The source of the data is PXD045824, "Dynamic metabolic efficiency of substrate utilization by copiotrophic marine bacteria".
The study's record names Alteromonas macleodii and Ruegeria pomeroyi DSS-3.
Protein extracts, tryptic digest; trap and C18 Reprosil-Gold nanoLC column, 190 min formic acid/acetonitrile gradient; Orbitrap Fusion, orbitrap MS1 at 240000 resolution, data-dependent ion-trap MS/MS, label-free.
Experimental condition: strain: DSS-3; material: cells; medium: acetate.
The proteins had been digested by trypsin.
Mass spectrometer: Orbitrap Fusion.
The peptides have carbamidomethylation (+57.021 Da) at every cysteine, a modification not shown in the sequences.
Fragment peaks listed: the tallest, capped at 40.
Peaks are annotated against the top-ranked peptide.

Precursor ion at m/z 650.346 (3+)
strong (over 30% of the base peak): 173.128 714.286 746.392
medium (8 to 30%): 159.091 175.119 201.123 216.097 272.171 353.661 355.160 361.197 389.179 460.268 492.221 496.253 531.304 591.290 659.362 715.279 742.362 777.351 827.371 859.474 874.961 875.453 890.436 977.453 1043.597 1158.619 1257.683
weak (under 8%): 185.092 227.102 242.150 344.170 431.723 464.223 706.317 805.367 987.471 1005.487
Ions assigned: y(1) +R (175.12); y(2) +W (361.20); y(3) +V (460.27); y(4) +A (531.30); y(5) +Q (659.36); y(6) +S (746.39); y(7) +L (859.47); y(9) +AL (1043.60); y(10) +D (1158.62); y(11) +V (1257.68); y(15) 2+ (874.96); b(2) +SL (201.12); b(9) (977.45); y(2)-NH3 (344.17); a(2) (173.13); internal SQ (216.10); internal PE (227.10); internal PEQ (355.16); internal PEQH (492.22); internal PEQHV (591.29); internal PEQHVD (706.32); immonium W (159.09)
Top hit: SLPEQHVDALLSQAVWR [confident]
PTMs: none
Formula: C87H137N25O26
Calculated monoisotopic mass: 1948.0167 Da
Explained intensity: 64%
Bond coverage: 12 of 16
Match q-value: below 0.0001
From protein: Cyclic nucleotide-binding protein (SPOA0323, Q5LKQ8)
Residues: 18-34
Measured neutral mass: 1948.016 Da